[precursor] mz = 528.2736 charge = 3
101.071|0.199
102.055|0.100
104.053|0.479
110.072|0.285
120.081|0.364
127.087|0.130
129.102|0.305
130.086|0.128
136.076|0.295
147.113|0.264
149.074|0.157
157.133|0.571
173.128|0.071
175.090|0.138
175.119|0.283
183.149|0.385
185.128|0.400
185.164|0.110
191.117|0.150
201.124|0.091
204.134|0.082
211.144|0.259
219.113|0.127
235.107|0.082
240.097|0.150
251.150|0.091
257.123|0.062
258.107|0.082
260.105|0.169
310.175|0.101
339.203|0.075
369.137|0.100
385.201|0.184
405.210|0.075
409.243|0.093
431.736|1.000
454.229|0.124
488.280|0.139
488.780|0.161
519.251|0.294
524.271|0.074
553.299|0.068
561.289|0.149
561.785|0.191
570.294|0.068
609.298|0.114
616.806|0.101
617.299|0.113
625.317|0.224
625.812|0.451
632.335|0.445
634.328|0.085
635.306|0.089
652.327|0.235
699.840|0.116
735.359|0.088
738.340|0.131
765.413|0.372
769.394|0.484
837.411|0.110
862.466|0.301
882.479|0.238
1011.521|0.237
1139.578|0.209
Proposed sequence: LAMQQELHLNTER
Certainty: 99%
Calculated mass: 1581.7933 Da
Precursor mass error: +3.6 ppm
Explained intensity: 50%
From protein: Cornetto, isoform C (corn, Q8IQ73)
Position in protein: 409-421
Organism: Drosophila melanogaster
Neutral mass: 1581.799 Da
Residues the ladder does not order: T11-E12
Annotation: 101.071: immonium Q | 102.055: immonium E | 104.053: immonium M | 110.072: immonium H | 157.133: a2 | 175.119: y1 | 185.128: b2 | 240.097: internal QE-H2O | 251.150: internal LH | 257.123: internal QQ | 258.107: internal QE | 260.105: internal MQ | 385.201: y6++ | 405.210: y3 | 519.251: y4 | 524.271: b9-NH3++ | 561.289: y9-H2O++ | 561.785: y9-NH3++ | 570.294: y9++ | 625.317: y10-H2O++ | 625.812: y10-NH3++ | 632.335: y5 | 634.328: y10++ | 699.840: y11++ | 735.359: y12++ | 769.394: y6 | 882.479: y7 | 1011.521: y8 | 1139.578: y9

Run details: The sample under study is from Drosophila melanogaster. Protein digestion was performed with trypsin. Fragmentation: HCD; instrument: Q Exactive.